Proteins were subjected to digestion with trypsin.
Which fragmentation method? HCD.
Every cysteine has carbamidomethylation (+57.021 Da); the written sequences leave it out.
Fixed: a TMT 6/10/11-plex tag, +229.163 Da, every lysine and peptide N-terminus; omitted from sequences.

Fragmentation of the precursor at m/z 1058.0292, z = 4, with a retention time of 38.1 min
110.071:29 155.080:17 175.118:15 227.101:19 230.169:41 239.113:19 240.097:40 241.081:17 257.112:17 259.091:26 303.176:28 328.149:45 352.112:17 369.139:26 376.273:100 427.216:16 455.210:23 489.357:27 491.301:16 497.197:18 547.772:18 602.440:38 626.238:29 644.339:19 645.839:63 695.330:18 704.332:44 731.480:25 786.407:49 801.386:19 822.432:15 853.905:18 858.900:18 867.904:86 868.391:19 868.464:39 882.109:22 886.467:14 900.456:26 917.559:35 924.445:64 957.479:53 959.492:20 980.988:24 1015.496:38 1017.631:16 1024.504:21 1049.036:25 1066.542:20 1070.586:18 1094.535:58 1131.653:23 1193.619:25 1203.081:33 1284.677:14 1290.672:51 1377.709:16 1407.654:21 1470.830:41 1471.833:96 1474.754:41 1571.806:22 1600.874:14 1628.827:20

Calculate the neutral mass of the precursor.
A neutral mass of 4228.088 Da follows from (m/z − 1.00728) × 4.

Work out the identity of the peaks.
immonium H (110.07), int GP (155.08), y(1) (175.12), int EP (227.10), intact tag (230.17), y(3) (303.18), int EPT (328.15), int IEDP (455.21), b(9)(2+) (547.77), y(12)(2+) (645.84), b(12)-H2O(2+) (695.33), b(12)(2+) (704.33), y(15)(2+) (786.41), b(6) (801.39), b(15)-H2O(2+) (858.90), b(15)(2+) (867.90), y(8) (868.46), b(7) (900.46), b(16)(2+) (924.45), b(8) (957.48), b(17)(2+) (980.99), b(18)-H2O(2+) (1015.50), b(18)(2+) (1024.50), a(9) (1066.54), b(9) (1094.54), y(11) (1193.62), b(21)(2+) (1203.08), y(12) (1290.67), y(13) (1377.71), b(12) (1407.65), y(14) (1474.75), y(15) (1571.81), y(16) (1628.83)

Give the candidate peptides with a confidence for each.
AENEAGVGHPSEPTEILSIEDPVGPPSPPLDLHVTDAGR
ID confidence: firm

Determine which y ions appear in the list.
y1, y3, y8, y11, y12, y13, y14, y15 and y16.

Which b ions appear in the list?
b6, b7, b8, b9, b12, b15, b16, b17, b18 and b21.

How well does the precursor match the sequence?
Compared with the calculated m/z (1058.0355), the error amounts to -5.9 ppm.

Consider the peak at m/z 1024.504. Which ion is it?
m/z: 1024.504 | Ion: b(18)(2+) | Description: the first 18 residues (AENEAGVGHPSEPTEILS), charge 2+